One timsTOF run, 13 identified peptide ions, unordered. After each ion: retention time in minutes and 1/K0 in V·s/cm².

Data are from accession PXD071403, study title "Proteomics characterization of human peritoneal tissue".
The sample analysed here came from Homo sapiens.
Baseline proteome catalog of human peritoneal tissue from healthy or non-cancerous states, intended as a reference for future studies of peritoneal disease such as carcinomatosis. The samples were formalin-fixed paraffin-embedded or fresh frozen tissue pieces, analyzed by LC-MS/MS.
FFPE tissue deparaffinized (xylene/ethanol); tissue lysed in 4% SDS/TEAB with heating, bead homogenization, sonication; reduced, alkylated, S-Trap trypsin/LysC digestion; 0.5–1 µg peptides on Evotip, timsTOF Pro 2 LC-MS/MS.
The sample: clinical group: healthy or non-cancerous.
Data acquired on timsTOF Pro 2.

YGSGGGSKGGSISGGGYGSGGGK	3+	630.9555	7.5	0.822
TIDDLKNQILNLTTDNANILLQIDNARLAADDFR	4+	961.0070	41.8	1.089
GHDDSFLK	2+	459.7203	10.5	0.803
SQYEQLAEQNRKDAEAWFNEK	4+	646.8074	27.8	0.870
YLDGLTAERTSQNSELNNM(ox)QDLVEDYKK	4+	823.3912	24.1	0.996
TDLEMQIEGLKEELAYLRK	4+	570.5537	36.6	0.824
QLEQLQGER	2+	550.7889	10.8	0.850
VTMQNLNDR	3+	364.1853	8.7	0.676
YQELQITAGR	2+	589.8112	17.5	0.894
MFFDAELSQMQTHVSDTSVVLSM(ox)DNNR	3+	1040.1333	35.0	1.140
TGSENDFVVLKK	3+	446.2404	16.1	0.700
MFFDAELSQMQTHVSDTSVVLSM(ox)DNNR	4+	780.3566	35.0	0.998
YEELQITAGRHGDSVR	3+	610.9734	14.2	0.829